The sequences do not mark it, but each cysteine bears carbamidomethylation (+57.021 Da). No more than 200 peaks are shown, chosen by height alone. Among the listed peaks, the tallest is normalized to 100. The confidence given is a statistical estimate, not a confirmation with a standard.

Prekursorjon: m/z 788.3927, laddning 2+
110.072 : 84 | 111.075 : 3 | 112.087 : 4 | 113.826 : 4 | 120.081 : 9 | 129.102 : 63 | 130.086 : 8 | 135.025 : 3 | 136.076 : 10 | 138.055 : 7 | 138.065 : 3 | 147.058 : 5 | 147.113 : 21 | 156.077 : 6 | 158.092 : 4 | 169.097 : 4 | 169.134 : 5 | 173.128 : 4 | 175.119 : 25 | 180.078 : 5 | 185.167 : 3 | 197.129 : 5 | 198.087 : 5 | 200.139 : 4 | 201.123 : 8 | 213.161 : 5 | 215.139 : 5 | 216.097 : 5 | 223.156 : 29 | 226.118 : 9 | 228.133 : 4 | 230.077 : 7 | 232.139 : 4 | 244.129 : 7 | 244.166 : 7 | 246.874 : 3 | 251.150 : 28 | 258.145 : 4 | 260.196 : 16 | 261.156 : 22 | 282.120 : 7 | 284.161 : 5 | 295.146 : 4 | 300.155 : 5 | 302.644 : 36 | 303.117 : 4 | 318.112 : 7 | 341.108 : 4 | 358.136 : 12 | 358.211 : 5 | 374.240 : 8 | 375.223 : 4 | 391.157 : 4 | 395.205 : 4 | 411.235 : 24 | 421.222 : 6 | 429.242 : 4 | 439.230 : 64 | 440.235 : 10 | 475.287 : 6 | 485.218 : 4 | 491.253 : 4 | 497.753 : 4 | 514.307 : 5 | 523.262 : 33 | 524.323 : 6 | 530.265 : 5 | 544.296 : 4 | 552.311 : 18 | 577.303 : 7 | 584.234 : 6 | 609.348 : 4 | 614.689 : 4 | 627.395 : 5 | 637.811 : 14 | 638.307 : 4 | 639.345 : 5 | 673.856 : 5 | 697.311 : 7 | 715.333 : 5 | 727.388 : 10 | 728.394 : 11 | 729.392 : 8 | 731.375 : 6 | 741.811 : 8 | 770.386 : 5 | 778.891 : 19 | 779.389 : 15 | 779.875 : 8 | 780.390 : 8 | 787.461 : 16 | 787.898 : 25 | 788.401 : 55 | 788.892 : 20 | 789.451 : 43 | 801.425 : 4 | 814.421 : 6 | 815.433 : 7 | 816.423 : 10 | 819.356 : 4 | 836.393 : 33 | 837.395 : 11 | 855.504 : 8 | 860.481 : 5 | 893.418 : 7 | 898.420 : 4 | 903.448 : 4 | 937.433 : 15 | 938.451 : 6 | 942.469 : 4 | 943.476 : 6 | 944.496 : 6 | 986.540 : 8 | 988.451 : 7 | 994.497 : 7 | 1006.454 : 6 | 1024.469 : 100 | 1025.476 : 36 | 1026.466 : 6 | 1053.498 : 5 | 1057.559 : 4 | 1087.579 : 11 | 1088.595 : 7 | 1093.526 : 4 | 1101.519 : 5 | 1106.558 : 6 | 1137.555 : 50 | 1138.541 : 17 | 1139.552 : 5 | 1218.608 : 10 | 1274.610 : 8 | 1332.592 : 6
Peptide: STLHISTPTDYQGR
Estimated confidence: 99%
Modified residues: none
Molecular formula: C67H106N20O24
Calculated mass: 1574.7689 Da
Backbone bonds with an ion: 8 of 13
From protein: Pre-mRNA-processing factor 17 (EmuJ_000188400, A0A087W0B8)
Interpreted peaks: 175.119 y1 | 232.139 y2 | 523.262 y4 | 836.393 y7 | 937.433 y8 | 1024.469 y9 | 1137.555 y10 | 1274.610 y11 | 637.811 y11++ | 439.230 b4 | 552.311 b5 | 639.345 b6 | 158.092 y1-NH3 | 819.356 y7-NH3 | 1006.454 y9-H2O | 284.161 b3-H2O | 421.222 b4-H2O | 411.235 a4 | 524.323 a5 | 779.875 precursor-NH3++ | 173.128 int(IS-CO) | 197.129 int(TL-H2O) | 201.123 int(IS) | 215.139 int(TL) | 223.156 int(LH-CO) | 251.150 int(LH) | 300.155 int(TPT) | 110.072 immonium H | 112.087 immonium R-NH3 | 136.076 immonium Y | 111.075 immonium H isotope | 440.235 b4 isotope | 638.307 y11++ isotope | 837.395 y7 isotope | 1025.476 y9 isotope
Apparently also in the isolation window: EGGDKDISNALTINK [z=2] - 147.113 y1 | 261.156 y2 | 374.240 y3 | 475.287 y4 | 860.481 y8 | 1088.595 y10

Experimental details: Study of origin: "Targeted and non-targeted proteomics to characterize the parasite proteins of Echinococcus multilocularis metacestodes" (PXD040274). The sample was obtained from Echinococcus multilocularis. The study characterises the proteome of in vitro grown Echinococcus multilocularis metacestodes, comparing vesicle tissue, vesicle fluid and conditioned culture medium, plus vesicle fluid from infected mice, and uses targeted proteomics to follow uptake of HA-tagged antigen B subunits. Experimental condition: material: metacestode vesicle tissue; method: nanoLC C18, Q Exactive, data-dependent label-free. The digest was prepared with trypsin. Fragmentation technique: HCD.